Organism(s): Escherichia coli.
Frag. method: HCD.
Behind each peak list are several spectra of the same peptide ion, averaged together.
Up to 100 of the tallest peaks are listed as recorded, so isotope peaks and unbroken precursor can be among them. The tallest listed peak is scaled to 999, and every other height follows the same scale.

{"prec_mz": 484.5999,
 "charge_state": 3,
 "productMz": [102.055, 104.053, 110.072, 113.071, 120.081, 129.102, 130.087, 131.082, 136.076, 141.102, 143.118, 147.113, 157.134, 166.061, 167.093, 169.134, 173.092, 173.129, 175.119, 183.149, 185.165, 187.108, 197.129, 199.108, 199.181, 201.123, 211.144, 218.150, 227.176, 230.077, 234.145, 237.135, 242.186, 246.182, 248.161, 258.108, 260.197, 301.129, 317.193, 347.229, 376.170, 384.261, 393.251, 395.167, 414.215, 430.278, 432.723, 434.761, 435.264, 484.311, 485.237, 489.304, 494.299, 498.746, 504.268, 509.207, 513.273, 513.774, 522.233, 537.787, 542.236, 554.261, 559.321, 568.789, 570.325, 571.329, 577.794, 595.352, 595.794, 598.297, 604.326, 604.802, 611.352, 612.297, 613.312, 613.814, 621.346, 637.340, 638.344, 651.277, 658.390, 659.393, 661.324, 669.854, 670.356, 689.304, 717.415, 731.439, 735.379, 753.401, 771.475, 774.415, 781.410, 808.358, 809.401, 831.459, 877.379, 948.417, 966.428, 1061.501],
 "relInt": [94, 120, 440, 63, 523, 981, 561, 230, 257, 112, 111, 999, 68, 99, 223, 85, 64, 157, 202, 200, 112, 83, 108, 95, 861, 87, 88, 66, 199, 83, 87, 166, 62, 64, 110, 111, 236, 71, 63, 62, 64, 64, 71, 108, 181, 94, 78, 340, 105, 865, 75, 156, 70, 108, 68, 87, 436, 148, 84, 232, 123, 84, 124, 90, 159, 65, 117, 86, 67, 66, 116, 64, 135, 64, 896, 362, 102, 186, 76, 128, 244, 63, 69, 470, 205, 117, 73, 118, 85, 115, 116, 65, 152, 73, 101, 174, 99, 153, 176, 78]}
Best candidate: LLAEH(+57.02)NLDASAIK (0.95)
Mods: carbamidomethylation on H5 | Calculated mass: 1450.7780 Da | Share of listed intensity explained: 46% | Backbone bonds with an ion: 10 of 12 | From protein: Dihydrolipoyllysine-residue succinyltransferase component of 2-oxoglutarate dehydrogenase complex (sucB, P0AFG6) | Residues: 121-133 | Species: Escherichia coli | Residues whose order the peaks leave open: A9-A11
Interpreted peaks:
mz,ion
102.055,E immonium
110.072,H immonium
129.102,y1-H2O
130.087,y1-NH3
147.113,y1
199.181,a2
201.123,y4-NH3++
227.176,b2
242.186,y2-H2O
260.197,y2
395.167,internal AEH(+57.02)
489.304,y5
504.268,y9-H2O++
509.207,internal AEH(+57.02)N
513.273,y9++
513.774,y9++ isotope
568.789,y10-H2O++
577.794,y10++
604.326,y6
604.802,y11-NH3++
613.312,y11++
613.814,y11++ isotope
669.854,y12++
670.356,y12++ isotope
717.415,y7
735.379,b6
831.459,y8